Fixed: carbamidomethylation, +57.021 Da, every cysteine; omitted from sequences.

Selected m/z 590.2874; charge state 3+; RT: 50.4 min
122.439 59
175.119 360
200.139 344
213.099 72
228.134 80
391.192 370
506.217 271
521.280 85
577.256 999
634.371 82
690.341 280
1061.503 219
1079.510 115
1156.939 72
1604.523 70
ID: NIVHGINDDTIADTDR
Est. probability: 99%
Calculated monoisotopic mass: 1767.8388 Da
Mass error: +0.9 ppm
Intensity explained: 92%
Cleavages seen: 8 of 15
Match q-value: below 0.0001
Measured neutral mass: 1767.840 Da
Order not fixed by the main ion series: N1-I2, V3-G5, N7-T10, T14-D15
Fragment ions: {"y1+": 175.119, "y3+": 391.192, "y4+": 506.217, "y5+": 577.256, "y6+": 690.341, "b2+": 228.134, "b5+": 521.280, "b6+": 634.371, "b10+": 1079.510, "b10-H2O+": 1061.503, "a2+": 200.139}

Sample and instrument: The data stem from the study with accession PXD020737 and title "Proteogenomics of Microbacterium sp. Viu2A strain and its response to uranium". The biological source of the sample is Microbacterium sp. Conditions of this sample: strain: Viu2A. The peptides result from digestion with trypsin. The instrument was Q Exactive HF.